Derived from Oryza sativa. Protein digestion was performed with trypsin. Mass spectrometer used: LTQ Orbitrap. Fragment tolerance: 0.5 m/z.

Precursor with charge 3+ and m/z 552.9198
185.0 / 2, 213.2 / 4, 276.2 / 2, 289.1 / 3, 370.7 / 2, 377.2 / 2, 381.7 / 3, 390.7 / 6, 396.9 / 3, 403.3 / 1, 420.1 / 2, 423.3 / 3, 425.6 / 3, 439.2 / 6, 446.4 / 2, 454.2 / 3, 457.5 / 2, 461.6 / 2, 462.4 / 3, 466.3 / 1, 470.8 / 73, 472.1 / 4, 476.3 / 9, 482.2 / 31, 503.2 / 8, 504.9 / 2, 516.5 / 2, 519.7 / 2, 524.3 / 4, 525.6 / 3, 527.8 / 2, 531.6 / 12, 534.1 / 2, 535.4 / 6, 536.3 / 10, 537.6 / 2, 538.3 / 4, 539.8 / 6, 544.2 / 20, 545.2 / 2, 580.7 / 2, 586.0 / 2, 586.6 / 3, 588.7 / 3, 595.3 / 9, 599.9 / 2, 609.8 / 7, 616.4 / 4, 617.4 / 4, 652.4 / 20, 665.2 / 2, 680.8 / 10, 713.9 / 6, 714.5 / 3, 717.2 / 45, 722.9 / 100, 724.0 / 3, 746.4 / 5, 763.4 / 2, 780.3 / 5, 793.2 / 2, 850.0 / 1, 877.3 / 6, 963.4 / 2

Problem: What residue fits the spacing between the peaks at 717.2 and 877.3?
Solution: They sit 160.1 apart, and that matches cysteine (C) with carbamidomethylation (residue mass 160.0).

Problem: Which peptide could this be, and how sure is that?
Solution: VIPEFMC(cam)QGGDFTR
Confidence in the match: 0.99
Competing matches: none in contention

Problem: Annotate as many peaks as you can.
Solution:
213.2,b2
390.7,y7(2+)
423.3,y3
470.8,y8(2+)
503.2,b8(2+)
531.6,b9(2+)
536.3,y9(2+)
538.3,y4
595.3,y5
609.8,y10(2+)
652.4,y6
717.2,b6
722.9,y12(2+)
780.3,y7
877.3,b7

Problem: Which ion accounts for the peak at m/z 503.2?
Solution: At m/z 503.2 the ion is b8(2+), which denotes the first 8 residues (VIPEFMCQ), charge 2+.

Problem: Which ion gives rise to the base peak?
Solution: At m/z 722.9 the ion is y12(2+), which denotes the last 12 residues (PEFMCQGGDFTR), charge 2+.